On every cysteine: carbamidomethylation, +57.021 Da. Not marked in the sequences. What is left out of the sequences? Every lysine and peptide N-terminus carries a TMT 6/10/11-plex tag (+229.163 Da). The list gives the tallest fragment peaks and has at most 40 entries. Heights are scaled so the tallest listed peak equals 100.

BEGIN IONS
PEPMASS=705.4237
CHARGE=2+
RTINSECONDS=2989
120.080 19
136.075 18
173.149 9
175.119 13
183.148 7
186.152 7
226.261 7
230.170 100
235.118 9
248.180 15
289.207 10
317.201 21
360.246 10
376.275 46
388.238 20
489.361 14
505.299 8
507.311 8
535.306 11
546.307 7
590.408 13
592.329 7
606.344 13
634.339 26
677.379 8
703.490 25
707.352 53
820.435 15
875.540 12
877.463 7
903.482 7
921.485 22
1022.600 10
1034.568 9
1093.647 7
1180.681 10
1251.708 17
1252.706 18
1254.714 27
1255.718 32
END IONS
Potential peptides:
1) SAFGDLTIK (very high)
Theoretical neutral mass: 1408.8332 Da | Precursor error: -0.2 ppm | Share of listed intensity explained: 63% | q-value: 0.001 | Protein's organism: Homo sapiens | Neutral mass: 1408.833 Da | Specificity: one end was not made by the enzyme
Interpreted peaks:
376.275  y1
489.361  y2
590.408  y3
703.490  y4
875.540  y6
1022.600  y7
1093.647  y8
317.201  b1
388.238  b2
535.306  b3
592.329  b4
707.352  b5
820.435  b6
921.485  b7
1034.568  b8
903.482  b7-H2O
289.207  a1
360.246  a2
507.311  a3
120.080  imm F
230.170  intact tag

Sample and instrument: Organism: Homo sapiens. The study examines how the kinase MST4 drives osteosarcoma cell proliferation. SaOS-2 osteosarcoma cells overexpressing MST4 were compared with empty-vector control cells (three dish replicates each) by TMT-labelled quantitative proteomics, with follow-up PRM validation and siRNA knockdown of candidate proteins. Experimental condition: strain: SaOS-2; material: osteosarcoma cells; tmt mix: MST4 overexpression and empty vector control, three replicates each. The peptides result from digestion with trypsin. MS/MS on Orbitrap Fusion, fragmentation by HCD.